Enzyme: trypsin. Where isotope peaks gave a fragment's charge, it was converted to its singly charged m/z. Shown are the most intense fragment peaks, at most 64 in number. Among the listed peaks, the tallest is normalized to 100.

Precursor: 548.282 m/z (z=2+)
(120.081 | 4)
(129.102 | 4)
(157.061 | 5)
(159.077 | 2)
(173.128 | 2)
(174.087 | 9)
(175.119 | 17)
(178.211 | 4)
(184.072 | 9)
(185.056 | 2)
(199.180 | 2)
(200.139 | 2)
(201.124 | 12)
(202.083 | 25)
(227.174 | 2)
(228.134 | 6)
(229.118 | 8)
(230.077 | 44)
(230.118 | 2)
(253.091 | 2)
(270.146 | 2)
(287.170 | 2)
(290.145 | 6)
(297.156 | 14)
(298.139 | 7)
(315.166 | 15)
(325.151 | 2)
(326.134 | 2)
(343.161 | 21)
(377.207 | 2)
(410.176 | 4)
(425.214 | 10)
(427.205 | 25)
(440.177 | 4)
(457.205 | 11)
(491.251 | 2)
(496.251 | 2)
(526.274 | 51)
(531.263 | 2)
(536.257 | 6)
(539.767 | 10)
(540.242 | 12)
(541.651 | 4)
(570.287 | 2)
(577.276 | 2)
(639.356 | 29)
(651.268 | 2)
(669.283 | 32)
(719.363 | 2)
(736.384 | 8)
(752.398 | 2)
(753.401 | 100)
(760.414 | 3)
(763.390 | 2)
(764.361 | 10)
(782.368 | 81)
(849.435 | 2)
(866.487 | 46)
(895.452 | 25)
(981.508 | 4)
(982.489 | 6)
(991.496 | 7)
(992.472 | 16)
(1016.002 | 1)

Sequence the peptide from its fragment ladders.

The uncharged mass of the precursor at m/z 548.282 (2+) is 1094.549 Da.

Start at 19.018 (water plus a proton) and follow the y series from the C-terminus:
y1 175.119: +156.101 = R
y2 290.145: +115.026 = D
y3 427.205: +137.060 = H
y4 526.274: +99.069 = V
y5 639.356: +113.082 = L/I
y6 753.401: +114.045 = N
y7 866.487: +113.086 = L/I
y8 981.508: +115.021 = D
Remainder from the last y ion to MH+: 114.05 = N

b ions read from the N-terminal end; the starting point is a proton (1.007):
b2 230.077: +229.070 = possibly D + N (order not shown)
b3 343.161: +113.084 = L/I
b4 457.205: +114.044 = N
b5 570.287: +113.082 = L/I

It matches NDINIVHDR, which is 1094.547 Da by calculation. These steps cannot tell L from I.

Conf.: 0.99
Peak assignments: 175.119 -> y1, 200.139 -> int(IN-CO), 201.124 -> int(DI-CO), 202.083 -> a2, 228.134 -> int(IN), 229.118 -> int(DI), 230.077 -> b2, 253.091 -> int(HD), 290.145 -> y2, 315.166 -> a3, 325.151 -> b3-H2O, 326.134 -> b3-NH3, 343.161 -> b3, 377.207 -> y6(2+), 410.176 -> y3-NH3, 427.205 -> y3, 440.177 -> b4-NH3, 457.205 -> b4, 526.274 -> y4, 539.767 -> parent-NH3(2+), 570.287 -> b5, 639.356 -> y5, 736.384 -> y6-NH3, 753.401 -> y6, 866.487 -> y7, 981.508 -> y8